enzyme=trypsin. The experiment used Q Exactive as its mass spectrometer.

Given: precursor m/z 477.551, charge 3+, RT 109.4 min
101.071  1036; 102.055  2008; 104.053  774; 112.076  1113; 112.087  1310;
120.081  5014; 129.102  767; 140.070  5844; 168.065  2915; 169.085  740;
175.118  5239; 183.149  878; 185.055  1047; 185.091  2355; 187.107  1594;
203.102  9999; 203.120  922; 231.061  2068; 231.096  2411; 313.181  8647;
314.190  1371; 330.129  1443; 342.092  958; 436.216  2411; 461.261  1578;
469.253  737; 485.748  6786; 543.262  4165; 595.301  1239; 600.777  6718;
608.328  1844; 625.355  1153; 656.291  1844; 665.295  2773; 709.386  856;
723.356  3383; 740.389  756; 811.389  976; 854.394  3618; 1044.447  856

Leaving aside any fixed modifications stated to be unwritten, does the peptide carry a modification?
Nope.

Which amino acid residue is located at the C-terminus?
Arginine (R)

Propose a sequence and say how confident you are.
TEDDVMDFFRR 99%

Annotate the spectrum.
ion	m/z
E immonium	102.055
M immonium	104.053
R-NH3 immonium	112.087
F immonium	120.081
y1	175.118
a2	203.102
DD internal	231.061
b2	231.096
y4²⁺	313.181
y2-NH3	314.190
DDV internal	330.129
y6²⁺	436.216
y3-NH3	461.261
y7²⁺	485.748
y8²⁺	543.262
y9²⁺	600.777
y4-NH3	608.328
y4	625.355
y10-H2O²⁺	656.291
y10²⁺	665.295
y5-NH3	723.356
y5	740.389
y6-NH3	854.394